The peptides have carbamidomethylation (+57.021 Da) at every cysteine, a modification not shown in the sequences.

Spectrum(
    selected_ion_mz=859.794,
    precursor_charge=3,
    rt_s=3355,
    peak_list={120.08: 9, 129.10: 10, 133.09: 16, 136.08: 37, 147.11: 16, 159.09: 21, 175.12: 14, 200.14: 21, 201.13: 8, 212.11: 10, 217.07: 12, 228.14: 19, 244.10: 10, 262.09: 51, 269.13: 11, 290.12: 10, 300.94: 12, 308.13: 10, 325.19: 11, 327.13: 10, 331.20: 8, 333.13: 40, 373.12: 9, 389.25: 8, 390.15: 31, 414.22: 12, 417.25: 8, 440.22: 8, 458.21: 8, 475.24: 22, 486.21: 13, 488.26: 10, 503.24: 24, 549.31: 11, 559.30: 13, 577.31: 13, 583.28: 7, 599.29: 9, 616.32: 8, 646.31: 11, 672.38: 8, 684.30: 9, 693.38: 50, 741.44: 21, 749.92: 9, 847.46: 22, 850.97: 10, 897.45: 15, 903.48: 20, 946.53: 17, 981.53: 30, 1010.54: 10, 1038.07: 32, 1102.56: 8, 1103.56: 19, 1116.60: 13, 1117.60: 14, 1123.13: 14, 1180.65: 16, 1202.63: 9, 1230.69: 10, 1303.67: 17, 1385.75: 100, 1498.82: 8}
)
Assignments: 129.10 (y1-H2O), 136.08 (imm(Y)), 147.11 (y1), 200.14 (internal-NI-CO), 201.13 (internal-VT), 228.14 (internal-NI), 262.09 (b2), 269.13 (b3-CH4SO), 290.12 (internal-GSY-H2O), 308.13 (internal-GSY), 327.13 (internal-PDN), 333.13 (b3), 373.12 (b4-NH3), 389.25 (y3), 390.15 (b4), 440.22 (internal-IPDN), 475.24 (a5), 486.21 (b5-NH3), 503.24 (b5), 599.29 (b6-NH3), 616.32 (b6), 693.38 (y12 2+), 749.92 (y13 2+), 847.46 (y7), 903.48 (y16 2+), 946.53 (y8), 981.53 (y18 2+), 1038.07 (y19 2+), 1123.13 (y21 2+), 1385.75 (y12), 1498.82 (y13)
Candidates:
* M(ox)NAGILGVGSYIPDNIVTNKDLEK [0.99]
Molecular formula: C112H185N29O38S; Calculated monoisotopic mass: 2576.3156 Da; Intensity explained: 63%; Protein: Beta-ketoacyl-[acyl-carrier-protein] synthase III (fabH, A0A1D2KCR8); Species: Brochothrix thermosphacta; Residues whose order the peaks leave open: M1-N2, G7-V8, G9-Y11, P13-I16, T18-D21, L22-E23

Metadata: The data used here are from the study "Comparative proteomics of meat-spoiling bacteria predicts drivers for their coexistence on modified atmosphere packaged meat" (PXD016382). Conditions of this sample: material: bacterial cells; medium: meat simulation medium; time: exponential growth phase. Digestion protease: trypsin. Mass spectrometer: Q Exactive HF-X. Fragmentation method: HCD.